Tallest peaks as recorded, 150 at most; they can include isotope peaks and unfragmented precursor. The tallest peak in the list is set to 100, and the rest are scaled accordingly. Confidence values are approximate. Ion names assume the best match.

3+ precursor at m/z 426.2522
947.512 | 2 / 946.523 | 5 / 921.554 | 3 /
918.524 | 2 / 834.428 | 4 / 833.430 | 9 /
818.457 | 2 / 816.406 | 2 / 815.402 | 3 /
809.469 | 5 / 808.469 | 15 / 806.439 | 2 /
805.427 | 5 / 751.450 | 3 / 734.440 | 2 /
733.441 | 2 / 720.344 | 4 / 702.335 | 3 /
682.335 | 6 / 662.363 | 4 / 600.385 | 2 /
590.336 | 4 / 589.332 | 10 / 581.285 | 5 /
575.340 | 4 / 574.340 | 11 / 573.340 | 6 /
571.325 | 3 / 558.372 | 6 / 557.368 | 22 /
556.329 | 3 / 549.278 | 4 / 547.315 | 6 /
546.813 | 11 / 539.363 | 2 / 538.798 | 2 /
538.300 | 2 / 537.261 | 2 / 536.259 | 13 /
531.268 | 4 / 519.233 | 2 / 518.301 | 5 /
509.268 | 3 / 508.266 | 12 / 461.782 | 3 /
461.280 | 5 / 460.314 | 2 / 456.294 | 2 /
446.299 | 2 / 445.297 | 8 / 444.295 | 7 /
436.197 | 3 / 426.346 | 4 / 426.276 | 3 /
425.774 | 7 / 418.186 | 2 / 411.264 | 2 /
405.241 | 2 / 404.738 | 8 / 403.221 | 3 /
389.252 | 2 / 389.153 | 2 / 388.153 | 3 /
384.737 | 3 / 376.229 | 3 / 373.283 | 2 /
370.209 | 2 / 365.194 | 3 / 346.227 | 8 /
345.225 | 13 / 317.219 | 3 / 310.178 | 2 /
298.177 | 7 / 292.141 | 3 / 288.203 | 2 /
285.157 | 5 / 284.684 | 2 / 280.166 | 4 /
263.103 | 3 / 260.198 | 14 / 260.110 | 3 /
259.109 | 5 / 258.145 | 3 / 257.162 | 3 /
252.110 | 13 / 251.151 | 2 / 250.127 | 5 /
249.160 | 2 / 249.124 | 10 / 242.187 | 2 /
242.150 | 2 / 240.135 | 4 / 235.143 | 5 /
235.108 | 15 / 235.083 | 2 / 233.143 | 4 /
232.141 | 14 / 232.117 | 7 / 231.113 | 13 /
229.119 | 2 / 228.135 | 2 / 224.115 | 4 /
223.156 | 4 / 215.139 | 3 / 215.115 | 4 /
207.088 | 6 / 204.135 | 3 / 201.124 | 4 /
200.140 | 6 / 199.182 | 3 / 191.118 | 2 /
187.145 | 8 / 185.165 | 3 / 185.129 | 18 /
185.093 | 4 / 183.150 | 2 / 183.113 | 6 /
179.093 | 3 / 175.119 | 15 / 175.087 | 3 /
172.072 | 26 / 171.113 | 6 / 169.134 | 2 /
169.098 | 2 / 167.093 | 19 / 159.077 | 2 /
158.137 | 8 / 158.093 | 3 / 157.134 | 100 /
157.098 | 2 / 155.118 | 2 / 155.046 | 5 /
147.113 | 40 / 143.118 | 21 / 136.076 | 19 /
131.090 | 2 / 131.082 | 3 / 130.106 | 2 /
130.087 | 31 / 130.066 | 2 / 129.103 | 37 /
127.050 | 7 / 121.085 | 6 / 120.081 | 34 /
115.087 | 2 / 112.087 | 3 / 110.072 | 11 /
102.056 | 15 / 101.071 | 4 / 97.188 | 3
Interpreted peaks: {"110.07": "imm(H)", "129.10": "y1-H2O", "130.09": "y1-NH3", "130.11": "y1-H2O isotope", "131.09": "y1-NH3 isotope", "147.11": "y1", "157.13": "a2", "158.14": "a2 isotope", "185.13": "b2", "187.15": "y3²⁺", "242.15": "b3", "242.19": "y2-H2O", "260.20": "y2", "280.17": "int. PSI-H2O", "285.16": "int. LGN", "298.18": "int. PSI", "365.19": "int. IGH[Carbamidomethyl]", "373.28": "y3", "376.23": "y6²⁺", "404.74": "y7²⁺", "405.24": "y7²⁺ isotope", "411.26": "int. PSIL", "436.20": "int. GH[Carbamidomethyl]PS", "460.31": "y4", "461.28": "y8²⁺", "461.78": "y8²⁺ isotope", "518.30": "y9²⁺", "538.30": "y10-NH3²⁺", "538.80": "y10-NH3²⁺ isotope", "546.81": "y10²⁺", "547.32": "y10²⁺ isotope", "557.37": "y5", "558.37": "y5 isotope", "733.44": "y6-H2O", "751.45": "y6", "808.47": "y7", "809.47": "y7 isotope", "921.55": "y8"}
Assignment: ALGNIGH[Carbamidomethyl]PSILK - good
Mods: carbamidomethylation on H7; Molecular formula: C57H97N17O16; Precursor error: +3.8 ppm; Intensity explained: 40%; Cleavages seen: 10 of 11; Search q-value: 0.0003; Order not fixed by the main ion series: A1-L2

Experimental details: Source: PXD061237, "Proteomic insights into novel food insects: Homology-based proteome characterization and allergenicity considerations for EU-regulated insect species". Conditions of this sample: material: dried whole insect powder. Digestion enzyme: trypsin. Instrument = Q Exactive HF.